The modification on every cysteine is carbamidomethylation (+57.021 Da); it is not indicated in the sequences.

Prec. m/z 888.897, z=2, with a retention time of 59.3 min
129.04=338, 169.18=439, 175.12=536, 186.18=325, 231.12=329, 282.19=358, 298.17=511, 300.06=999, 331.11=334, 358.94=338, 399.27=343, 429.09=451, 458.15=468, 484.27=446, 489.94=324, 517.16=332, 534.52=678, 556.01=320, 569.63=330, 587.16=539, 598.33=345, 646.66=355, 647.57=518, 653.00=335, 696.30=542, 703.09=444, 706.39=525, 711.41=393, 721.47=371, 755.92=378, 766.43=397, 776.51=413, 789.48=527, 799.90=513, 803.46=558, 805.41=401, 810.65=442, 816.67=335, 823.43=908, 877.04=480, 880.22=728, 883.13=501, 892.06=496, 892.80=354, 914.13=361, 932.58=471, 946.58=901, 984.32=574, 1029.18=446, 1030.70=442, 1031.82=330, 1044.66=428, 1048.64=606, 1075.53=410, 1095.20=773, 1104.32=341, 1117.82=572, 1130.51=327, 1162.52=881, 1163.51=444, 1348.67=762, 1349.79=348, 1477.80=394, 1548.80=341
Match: MPAEWSEGLENASEAR (0.99)
Mods: none | Molecular formula: C74H113N21O28S | Monoisotopic mass: 1775.7785 Da | Observed mass: 1775.779 Da
What each peak is:
y1 +R	175.12
y6	647.57
y7 +E	776.51
y9 +GL	946.58
y10 +E	1075.53
y11 +S	1162.52
y12 +W	1348.67
y13 +E	1477.80
y14 +A	1548.80
y15²⁺ +P	823.43
b3 +MPA	300.06
b4 +E	429.09
b10	1130.51
b3-H2O	282.19
precursor-H2O²⁺	880.22
y11 M+1	1163.51
y12 M+1	1349.79

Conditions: Species: Methylorubrum extorquens PA1. Proteins were proteolysed with trypsin. Fragmentation: HCD; instrument: Orbitrap Fusion. Fragment tolerance: 0.5 m/z.